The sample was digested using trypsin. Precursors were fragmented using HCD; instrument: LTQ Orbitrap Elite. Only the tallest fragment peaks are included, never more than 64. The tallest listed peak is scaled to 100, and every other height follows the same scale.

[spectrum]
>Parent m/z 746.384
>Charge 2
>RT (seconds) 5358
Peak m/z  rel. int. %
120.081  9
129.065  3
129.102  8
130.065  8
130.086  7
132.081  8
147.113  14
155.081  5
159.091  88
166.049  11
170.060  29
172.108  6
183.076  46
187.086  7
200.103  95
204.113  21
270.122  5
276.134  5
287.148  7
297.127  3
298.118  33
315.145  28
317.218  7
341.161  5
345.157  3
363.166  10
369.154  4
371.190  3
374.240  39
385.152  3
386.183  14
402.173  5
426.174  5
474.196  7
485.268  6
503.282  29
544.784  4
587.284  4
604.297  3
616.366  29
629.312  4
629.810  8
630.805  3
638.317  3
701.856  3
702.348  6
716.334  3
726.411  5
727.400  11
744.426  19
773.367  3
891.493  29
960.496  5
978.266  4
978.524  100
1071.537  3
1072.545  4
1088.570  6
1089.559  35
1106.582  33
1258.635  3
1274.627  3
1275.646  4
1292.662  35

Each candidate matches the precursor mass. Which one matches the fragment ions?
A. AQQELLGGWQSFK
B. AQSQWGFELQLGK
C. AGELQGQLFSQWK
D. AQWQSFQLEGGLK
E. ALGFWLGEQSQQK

AQWQSFQLEGGLK, choice D. Matched ions (b and y): 3 for A, 5 for B, 3 for C, 12 for D and 1 for E.

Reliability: 0.99
Explained peaks: 120.081 is F immonium, 129.102 is y1-H2O, 130.086 is y1-NH3, 147.113 is y1, 159.091 is W immonium, 172.108 is a2, 183.076 is b2-NH3, 200.103 is b2, 276.134 is internal FQ, 287.148 is internal QW-CO, 315.145 is internal QW, 317.218 is y3, 345.157 is internal QSF-H2O, 363.166 is internal QSF, 369.154 is b3-NH3, 371.190 is internal QLE, 374.240 is y4, 386.183 is b3, 485.268 is y5-H2O, 503.282 is y5, 544.784 is y10-H2O++, 616.366 is y6, 638.317 is y11-NH3++, 701.856 is y12-H2O++, 702.348 is y12-NH3++, 726.411 is y7-H2O, 727.400 is y7-NH3, 744.426 is y7, 891.493 is y8, 978.524 is y9, 1088.570 is y10-H2O, 1089.559 is y10-NH3, 1106.582 is y10, 1275.646 is y11-NH3, 1292.662 is y11